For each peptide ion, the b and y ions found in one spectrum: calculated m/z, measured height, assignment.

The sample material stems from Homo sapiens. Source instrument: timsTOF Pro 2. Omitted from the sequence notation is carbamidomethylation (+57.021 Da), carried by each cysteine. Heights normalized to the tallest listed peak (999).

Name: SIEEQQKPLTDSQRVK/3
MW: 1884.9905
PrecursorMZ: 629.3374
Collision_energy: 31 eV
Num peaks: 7
586.3433 495 y10 2+
587.2672 556 b5
650.3726 625 y11 2+
678.8357 634 b12 2+
714.4019 217 y12 2+
732.3999 330 y6
843.4445 999 y14 2+

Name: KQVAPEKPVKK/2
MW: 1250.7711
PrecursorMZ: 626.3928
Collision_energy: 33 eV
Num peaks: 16
257.1608 466 b2
275.2078 553 y2
356.2292 621 b3
427.2664 572 b4
471.3289 999 y4
599.4239 271 y5
653.3617 601 b6
728.4665 116 y6
781.4567 340 b7
825.5193 786 y7
878.5094 204 b8
896.5564 650 y8
977.5778 359 b9
995.6248 601 y9
1105.6729 107 b10
1123.6833 97 y10

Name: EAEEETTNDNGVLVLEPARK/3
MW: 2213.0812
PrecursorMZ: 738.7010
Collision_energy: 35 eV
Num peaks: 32
201.0870 435 b2
303.2139 270 y2
330.1296 411 b3
357.2189 359 y6 2+
406.7531 353 y7 2+
459.1722 429 b4
463.2951 217 y8 2+
471.3038 999 y4
541.3400 241 y10 2+
588.2148 135 b5
598.3615 141 y11 2+
600.3464 505 y5
655.8750 823 y12 2+
689.2625 235 b6
712.8964 129 y13 2+
713.4304 846 y6
763.4203 59 y14 2+
812.4988 564 y7
813.9441 599 y15 2+
878.4654 129 y16 2+
925.5829 564 y8
942.9867 540 y17 2+
1007.5080 382 y18 2+
1019.3800 65 b9
1024.6514 118 y9
1043.0266 306 y19 2+
1081.6729 159 y10
1190.4443 282 b11
1195.7157 247 y11
1289.5128 235 b12
1424.7856 141 y13
1525.8333 59 y14

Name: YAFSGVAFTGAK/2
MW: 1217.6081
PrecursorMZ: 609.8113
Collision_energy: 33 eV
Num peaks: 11
235.1077 209 b2
275.1714 395 y3
376.2191 263 y4
382.1761 612 b3
523.2875 999 y5
594.3246 372 y6
693.3930 155 y7
750.4145 767 y8
837.4465 341 y9
984.5149 372 y10
1055.5520 349 y11

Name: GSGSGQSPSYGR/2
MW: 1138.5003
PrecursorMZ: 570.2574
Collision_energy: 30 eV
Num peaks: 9
232.1404 101 y2
395.2037 626 y3
482.2358 343 y4
561.2263 404 b7
579.2885 646 y5
666.3206 999 y6
851.4006 726 y8
938.4326 202 y9
995.4541 515 y10

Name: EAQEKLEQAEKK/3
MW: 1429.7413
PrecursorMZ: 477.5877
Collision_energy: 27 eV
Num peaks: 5
329.1456 522 b3
603.3461 568 y5
699.3672 659 b6
732.3887 840 y6
845.4727 999 y7

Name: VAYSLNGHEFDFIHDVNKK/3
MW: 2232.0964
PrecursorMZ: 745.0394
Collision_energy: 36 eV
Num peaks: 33
275.2078 516 y2
334.1761 451 b3
370.7061 526 y6 2+
389.2507 559 y3
421.2082 516 b4
427.2481 687 y7 2+
488.3191 311 y4
500.7823 236 y8 2+
534.2922 107 b5
558.2958 719 y9 2+
603.3461 140 y5
631.8300 269 y10 2+
648.3351 333 b6
740.4050 118 y6
764.8808 644 y12 2+
793.3915 408 y13 2+
815.8860 999 b14 2+
850.4130 236 y14 2+
853.4890 247 y7
906.9550 140 y15 2+
950.4710 634 y16 2+
971.4581 344 b9
979.9552 634 b17 2+
1000.5574 107 y8
1032.0027 601 y17 2+
1067.5212 763 y18 2+
1115.5844 107 y9
1118.5265 107 b10
1233.5535 398 b11
1262.6528 440 y10
1380.6219 634 b12
1391.6954 107 y11
1585.7758 258 y13

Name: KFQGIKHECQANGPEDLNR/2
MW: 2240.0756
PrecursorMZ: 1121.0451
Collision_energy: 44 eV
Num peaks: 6
404.2292 714 b3
702.4297 314 b6
800.3897 285 y7
839.4886 371 b7
1256.6205 999 b10
1273.5590 685 y11

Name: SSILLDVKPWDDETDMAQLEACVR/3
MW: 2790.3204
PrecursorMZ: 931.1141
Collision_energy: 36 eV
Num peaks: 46
274.1874 419 y2
288.1554 254 b3
401.2395 507 b4
434.2180 662 y3
438.2238 388 y7 2+
473.7424 336 y8 2+
505.2551 564 y4
514.3235 481 b5
539.2626 342 y9 2+
596.7761 114 y10 2+
627.8401 233 b11 2+
629.3505 264 b6
634.2977 999 y5
647.2999 331 y11 2+
685.3535 124 b12 2+
711.8212 57 y12 2+
728.4189 233 b7
747.3818 305 y6
800.3987 269 b14 2+
856.5139 342 b8
857.9122 305 b15 2+
875.4404 248 y7
923.4324 212 b16 2+
946.4775 331 y8
958.9509 399 b17 2+
968.4142 507 y16 2+
1022.9802 285 b18 2+
1032.4617 259 y17 2+
1077.5179 52 y9
1079.5222 109 b19 2+
1081.9958 52 y18 2+
1139.5094 331 y19 2+
1144.0436 62 b20 2+
1179.5621 233 b21 2+
1192.5449 57 y10
1196.0514 181 y20 2+
1252.5934 373 y21 2+
1254.6729 191 b11
1259.5774 202 b22 2+
1293.5925 83 y11
1309.1117 264 b23 2+
1369.6998 212 b12
1422.6351 104 y12
1498.7424 52 b13
1537.6621 109 y13
1599.7900 176 b14

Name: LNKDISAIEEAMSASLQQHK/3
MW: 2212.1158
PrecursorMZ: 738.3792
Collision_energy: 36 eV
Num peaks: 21
284.1717 802 y2
406.2247 644 y7 2+
449.7407 697 y8 2+
471.2562 500 b4
515.2609 460 y9 2+
540.2889 276 y4
550.7795 749 y10 2+
584.3402 355 b5
592.8115 855 b11 2+
615.3008 342 y11 2+
737.3663 565 b14 2+
740.4050 447 y6
742.4094 815 b7
811.4421 999 y7
855.4935 618 b8
898.4741 131 y8
984.5360 368 b9
1029.5146 500 y9
1113.5786 408 b10
1229.5942 670 y11
1358.6368 342 y12

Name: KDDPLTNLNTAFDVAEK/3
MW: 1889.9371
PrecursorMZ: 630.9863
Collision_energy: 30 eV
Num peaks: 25
228.6081 711 b4 2+
285.1501 834 b5 2+
335.6740 216 b6 2+
347.1925 679 y3
354.6818 422 y6 2+
359.1561 556 b3
440.7242 206 y8 2+
446.2609 309 y4
456.2089 690 b4
497.7456 340 y9 2+
556.7828 639 b10 2+
561.2878 216 y5
569.2930 474 b5
592.3013 103 b11 2+
670.3406 463 b6
708.3563 999 y6
779.3934 587 y7
784.3835 927 b7
808.4017 505 b15 2+
824.4149 381 y15 2+
880.4411 896 y8
897.4677 113 b8
994.4840 278 y9
1011.5106 113 b9
1107.5681 947 y10